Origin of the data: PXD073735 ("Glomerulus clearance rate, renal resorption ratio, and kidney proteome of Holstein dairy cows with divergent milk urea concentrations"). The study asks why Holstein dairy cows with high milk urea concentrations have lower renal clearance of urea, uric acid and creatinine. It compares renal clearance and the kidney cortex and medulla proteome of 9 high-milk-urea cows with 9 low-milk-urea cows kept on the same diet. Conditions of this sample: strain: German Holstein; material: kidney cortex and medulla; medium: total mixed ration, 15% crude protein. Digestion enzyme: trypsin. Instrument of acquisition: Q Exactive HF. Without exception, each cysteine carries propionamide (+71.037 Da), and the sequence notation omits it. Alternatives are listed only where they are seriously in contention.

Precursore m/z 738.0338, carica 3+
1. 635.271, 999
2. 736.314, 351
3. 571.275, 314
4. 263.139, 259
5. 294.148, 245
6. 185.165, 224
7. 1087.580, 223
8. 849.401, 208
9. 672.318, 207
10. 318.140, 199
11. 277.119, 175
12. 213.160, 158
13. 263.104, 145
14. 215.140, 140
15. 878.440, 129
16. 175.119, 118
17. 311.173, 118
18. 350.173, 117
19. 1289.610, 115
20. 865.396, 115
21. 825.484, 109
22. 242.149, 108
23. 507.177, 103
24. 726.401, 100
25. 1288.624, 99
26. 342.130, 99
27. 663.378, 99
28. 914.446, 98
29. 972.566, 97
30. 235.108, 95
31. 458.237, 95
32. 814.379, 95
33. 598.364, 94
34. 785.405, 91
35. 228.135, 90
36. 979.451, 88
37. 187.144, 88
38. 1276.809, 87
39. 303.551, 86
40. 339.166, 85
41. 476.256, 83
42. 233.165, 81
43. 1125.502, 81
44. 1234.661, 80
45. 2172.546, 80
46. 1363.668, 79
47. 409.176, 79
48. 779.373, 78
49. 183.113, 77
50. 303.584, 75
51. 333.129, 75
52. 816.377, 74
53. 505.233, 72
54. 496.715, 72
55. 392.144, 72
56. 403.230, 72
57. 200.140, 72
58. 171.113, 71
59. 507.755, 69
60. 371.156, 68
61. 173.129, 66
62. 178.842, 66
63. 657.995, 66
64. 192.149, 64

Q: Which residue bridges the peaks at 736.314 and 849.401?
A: The gap is 113.087, which matches leucine or isoleucine (L/I), residue mass 113.084.

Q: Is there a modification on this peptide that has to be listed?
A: Yes, the following: oxidation on M17.

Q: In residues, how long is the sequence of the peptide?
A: A total of 18 residues.

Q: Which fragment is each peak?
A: y_2 (294.148), y_3 (409.176), y_5 (635.271), y_5^2 (318.140), y_6 (736.314), y_7 (849.401), y_9 (1125.502), b_5 (598.364), b_6 (726.401), b_7 (825.484), b_8 (972.566), b_9 (1087.580), b_10 (1234.661), b_11 (1363.668), y_2-NH3 (277.119), y_3-NH3 (392.144), y_5-CH4SO (571.275), y_6-CH4SO (672.318), y_7-CH4SO (785.405), y_8-CH4SO (914.446), int(PED) (342.130), int(DFEL) (505.233)

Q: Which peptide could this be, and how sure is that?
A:
1. IKENIQVFDFELTPEDM[Oxidation]K (confidence 0.99)

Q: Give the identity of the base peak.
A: At m/z 635.271 the ion is y_5, which denotes the last 5 residues (PEDMK), charge 1+.

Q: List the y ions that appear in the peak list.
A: y2, y3, y5, y6, y7 and y9.

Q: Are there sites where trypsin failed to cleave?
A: Yes, 1; the enzyme did not cut after K2.